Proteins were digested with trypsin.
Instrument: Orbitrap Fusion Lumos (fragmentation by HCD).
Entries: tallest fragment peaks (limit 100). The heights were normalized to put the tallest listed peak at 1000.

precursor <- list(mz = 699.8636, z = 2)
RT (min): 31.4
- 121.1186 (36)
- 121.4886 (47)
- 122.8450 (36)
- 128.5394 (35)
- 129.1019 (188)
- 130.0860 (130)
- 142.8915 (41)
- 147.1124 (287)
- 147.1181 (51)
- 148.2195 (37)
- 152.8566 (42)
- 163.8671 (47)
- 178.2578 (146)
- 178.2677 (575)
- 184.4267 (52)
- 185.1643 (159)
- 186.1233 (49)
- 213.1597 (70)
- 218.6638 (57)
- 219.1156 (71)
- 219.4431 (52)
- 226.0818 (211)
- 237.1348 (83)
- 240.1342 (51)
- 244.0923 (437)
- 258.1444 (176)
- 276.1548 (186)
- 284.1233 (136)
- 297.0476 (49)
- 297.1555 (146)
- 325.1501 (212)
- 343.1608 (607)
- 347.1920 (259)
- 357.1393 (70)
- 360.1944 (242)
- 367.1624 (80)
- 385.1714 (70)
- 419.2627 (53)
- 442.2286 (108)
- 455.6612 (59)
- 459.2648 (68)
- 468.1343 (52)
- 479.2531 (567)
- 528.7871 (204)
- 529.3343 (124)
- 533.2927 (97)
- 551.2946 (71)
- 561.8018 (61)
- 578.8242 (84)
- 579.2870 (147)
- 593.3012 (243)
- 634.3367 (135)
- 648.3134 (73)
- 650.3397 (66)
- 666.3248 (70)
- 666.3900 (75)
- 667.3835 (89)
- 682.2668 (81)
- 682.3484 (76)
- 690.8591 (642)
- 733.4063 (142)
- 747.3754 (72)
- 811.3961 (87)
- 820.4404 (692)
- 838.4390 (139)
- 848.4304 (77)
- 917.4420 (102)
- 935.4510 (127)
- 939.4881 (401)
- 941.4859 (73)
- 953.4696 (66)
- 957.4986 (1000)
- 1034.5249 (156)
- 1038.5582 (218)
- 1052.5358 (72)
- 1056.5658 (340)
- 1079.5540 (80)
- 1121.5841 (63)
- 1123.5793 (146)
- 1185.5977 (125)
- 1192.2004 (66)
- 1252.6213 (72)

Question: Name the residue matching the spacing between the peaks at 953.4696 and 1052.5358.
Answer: The peaks are 99.0662 apart, matching valine (V) with residue mass 99.0684.

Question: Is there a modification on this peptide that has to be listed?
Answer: Negative.

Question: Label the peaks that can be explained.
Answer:
ion	m/z
y1 +K	147.1124
y2 +E	276.1548
y3 +A	347.1920
y5 +SV	533.2927
y6 +T	634.3367
y7 +V	733.4063
y8 +S	820.4404
y9 +H	957.4986
y9++	479.2531
y10 +V	1056.5658
y10++	528.7871
b2 +EN	244.0923
b3 +V	343.1608
b4 +V	442.2286
b5 +H	579.2870
b6 +S	666.3248
b9 +VTS	953.4696
b10 +V	1052.5358
b11 +A	1123.5793
b12 +E	1252.6213
y1-H2O	129.1019
y1-NH3	130.0860
y2-H2O	258.1444
y9-H2O	939.4881
y10-H2O	1038.5582
b2-H2O	226.0818
b3-H2O	325.1501
b6-H2O	648.3134
b7-H2O	747.3754
b8-H2O	848.4304
b9-H2O	935.4510
b10-H2O	1034.5249
a5	551.2946
precursor-H2O++	690.8591
VH internal	237.1348

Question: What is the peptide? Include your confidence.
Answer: ENVVHSVTSVAEK
Estimated probability: 0.99
Close rivals: none in contention